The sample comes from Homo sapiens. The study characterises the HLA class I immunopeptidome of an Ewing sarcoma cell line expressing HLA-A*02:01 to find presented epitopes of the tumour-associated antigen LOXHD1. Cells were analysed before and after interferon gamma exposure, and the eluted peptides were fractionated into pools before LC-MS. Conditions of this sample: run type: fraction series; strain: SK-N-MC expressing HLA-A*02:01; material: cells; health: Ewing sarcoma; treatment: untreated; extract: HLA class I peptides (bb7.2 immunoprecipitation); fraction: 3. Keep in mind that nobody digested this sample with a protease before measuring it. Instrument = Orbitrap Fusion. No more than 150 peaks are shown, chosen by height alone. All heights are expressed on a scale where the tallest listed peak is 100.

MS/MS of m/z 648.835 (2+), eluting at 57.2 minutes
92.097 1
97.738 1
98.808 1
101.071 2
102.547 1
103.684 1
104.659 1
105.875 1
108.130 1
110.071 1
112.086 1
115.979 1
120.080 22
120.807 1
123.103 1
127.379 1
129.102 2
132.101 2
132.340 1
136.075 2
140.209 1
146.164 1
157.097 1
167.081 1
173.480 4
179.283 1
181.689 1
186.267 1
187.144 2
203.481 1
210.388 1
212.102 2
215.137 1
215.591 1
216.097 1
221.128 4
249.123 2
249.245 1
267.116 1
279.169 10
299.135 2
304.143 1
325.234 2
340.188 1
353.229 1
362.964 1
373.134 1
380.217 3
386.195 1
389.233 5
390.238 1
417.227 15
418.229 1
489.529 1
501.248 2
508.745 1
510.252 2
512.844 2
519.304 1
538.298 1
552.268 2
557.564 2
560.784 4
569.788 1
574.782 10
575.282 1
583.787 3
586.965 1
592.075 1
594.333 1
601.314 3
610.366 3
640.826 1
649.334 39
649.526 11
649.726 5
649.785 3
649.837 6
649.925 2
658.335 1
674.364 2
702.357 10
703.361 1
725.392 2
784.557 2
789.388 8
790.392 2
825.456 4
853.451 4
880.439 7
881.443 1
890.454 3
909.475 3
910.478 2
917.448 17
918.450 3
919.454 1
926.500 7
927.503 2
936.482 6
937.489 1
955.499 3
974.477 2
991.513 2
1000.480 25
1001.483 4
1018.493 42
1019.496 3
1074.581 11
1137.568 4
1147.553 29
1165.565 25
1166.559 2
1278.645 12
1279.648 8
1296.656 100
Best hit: RM[+15.9949]IPSTSQTFL
Chance of being right: 99%
Matched intensity: 64%
Protein's organism: Homo sapiens
Order taken from the database: R1-M2, P4-S5
Peak annotations:
immonium Q 101.071
immonium R-17 112.086
immonium F 120.080
y1 132.101
int(SQ) 216.097
int(TF-28) 221.128
int(TF) 249.123
y2 279.169
b2 304.143
b3-64 353.229
y3 380.217
b7-18^2 386.195
a3 389.233
a3 13C 390.238
b3 417.227
b3 13C 418.229
b5 601.314
a6 674.364
b6 702.357
b6 13C 703.361
b7-64 725.392
b7 789.388
b7 13C 790.392
b8-64 853.451
y8 880.439
y8 13C 881.443
b8 917.448
b8 13C 918.450
b8 13C2 919.454
b9-18 1000.480
b9-18 13C 1001.483
b9 1018.493
b9 13C 1019.496
a10 1137.568
b10-18 1147.553
b10 1165.565
b10 13C 1166.559
p 1296.656